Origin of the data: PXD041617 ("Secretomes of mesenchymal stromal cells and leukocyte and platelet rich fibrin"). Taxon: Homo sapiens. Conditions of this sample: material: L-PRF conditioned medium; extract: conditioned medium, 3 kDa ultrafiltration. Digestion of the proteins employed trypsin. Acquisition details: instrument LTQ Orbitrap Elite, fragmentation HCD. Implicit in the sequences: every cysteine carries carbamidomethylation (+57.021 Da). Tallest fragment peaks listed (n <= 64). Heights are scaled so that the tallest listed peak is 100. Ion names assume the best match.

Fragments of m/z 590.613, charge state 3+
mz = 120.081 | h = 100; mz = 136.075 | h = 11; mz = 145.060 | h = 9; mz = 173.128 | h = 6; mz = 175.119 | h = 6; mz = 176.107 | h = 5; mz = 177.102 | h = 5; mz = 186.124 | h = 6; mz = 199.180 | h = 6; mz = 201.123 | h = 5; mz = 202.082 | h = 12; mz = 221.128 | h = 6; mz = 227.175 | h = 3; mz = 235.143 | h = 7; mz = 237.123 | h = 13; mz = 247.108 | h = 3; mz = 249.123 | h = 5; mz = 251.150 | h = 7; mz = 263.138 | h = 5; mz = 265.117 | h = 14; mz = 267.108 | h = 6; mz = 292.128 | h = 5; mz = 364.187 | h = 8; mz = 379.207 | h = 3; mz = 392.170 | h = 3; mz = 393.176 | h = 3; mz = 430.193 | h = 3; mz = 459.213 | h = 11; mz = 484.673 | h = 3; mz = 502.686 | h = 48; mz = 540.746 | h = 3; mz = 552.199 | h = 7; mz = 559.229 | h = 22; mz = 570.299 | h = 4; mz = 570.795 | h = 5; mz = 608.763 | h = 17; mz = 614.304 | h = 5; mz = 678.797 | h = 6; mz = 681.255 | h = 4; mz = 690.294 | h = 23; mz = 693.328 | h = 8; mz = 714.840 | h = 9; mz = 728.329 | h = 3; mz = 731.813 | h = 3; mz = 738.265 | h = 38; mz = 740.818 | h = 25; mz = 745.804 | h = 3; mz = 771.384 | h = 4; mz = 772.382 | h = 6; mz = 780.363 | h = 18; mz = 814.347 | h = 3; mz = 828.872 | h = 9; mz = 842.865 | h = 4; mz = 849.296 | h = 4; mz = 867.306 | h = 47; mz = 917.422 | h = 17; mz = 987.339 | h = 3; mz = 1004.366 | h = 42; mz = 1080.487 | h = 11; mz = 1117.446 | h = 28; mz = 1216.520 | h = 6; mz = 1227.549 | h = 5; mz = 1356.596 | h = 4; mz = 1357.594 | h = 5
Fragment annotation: [(175.119, "y1 +R"), (379.207, "y3 +GF"), (693.328, "y6 +GQE"), (780.363, "y7 +S"), (917.422, "y8 +H"), (459.213, "y8 2+"), (1080.487, "y9 +Y"), (540.746, "y9 2+"), (1227.549, "y10 +F"), (1356.596, "y11 +E"), (678.797, "y11 2+"), (728.329, "y12 2+ +V"), (828.872, "y14 2+ +SN"), (201.123, "b2 +IS"), (173.128, "a2"), (430.193, "int SNVE"), (120.081, "immonium F"), (136.075, "immonium Y"), (1357.594, "y11 iso1")]
Proposed peptide: ISNVEFYHSGQEGFR (0.99)
Calculated mass: 1768.8169 Da | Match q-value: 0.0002 | Protein's organism: Homo sapiens | Stretches of unproven order: G10-E12, G13-F14
Likely interfering peptide: SGFTYVLHEGECCGR, 3+, precursor 591.26. Ions: b2 145.060, b3 292.128, y3 392.170, b4 393.176, y4 552.199, y6 738.265, y7 867.306, y8 1004.366, y9 1117.446, y10 1216.520